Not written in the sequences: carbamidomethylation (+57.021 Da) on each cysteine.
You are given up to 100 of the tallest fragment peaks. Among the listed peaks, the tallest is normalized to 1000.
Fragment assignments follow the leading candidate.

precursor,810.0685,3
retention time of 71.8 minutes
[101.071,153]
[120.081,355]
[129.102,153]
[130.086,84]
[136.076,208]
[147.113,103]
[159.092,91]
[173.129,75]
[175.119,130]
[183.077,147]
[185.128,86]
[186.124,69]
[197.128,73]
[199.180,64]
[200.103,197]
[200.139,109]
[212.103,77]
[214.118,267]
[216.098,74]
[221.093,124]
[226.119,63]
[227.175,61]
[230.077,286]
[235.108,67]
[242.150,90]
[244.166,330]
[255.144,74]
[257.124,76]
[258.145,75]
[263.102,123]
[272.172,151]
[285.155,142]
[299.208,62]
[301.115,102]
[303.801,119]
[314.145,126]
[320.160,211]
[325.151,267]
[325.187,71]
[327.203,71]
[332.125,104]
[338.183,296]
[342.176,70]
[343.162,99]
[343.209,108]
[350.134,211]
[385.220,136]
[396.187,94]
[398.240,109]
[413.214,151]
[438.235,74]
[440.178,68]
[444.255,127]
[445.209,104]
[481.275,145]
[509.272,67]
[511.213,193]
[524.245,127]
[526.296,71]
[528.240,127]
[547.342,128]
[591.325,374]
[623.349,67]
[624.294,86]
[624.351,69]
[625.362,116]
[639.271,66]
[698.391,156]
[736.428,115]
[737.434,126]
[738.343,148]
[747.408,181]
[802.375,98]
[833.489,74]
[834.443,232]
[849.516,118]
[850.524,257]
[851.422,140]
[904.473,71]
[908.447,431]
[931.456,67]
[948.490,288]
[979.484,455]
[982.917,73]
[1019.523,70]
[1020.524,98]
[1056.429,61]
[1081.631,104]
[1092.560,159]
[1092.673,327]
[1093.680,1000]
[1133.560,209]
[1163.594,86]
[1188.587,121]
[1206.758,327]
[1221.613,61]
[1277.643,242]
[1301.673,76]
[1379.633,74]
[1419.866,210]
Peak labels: 175.119 = y1 +R | 272.172 = y2 +P | 343.209 = y3 +A | 444.255 = y4 +T | 591.325 = y5 +F | 747.408 = y7 +GV | 834.443 = y8 +S | 948.490 = y9 +N | 1019.523 = y10 +A | 1133.560 = y11 +N | 263.102 = b2 +FD | 350.134 = b3 +S | 904.473 = b8 | 255.144 = y2-17 | 214.118 = y4-17^2 | 931.456 = y9-17 | 332.125 = b3-18 | 445.209 = b4-18 | 235.108 = a2 | 285.155 = int NIG | 320.160 = int FTA | 342.176 = int IGNG | 120.081 = imm(F) | 136.076 = imm(Y)
Putative IDs:
1) FDSILTNIGNGYNANSGVFTAPR (prob. 99%)
Mods: none | Explained intensity: 27% | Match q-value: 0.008

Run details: Digest: trypsin. Instrument for these spectra: Q Exactive HF.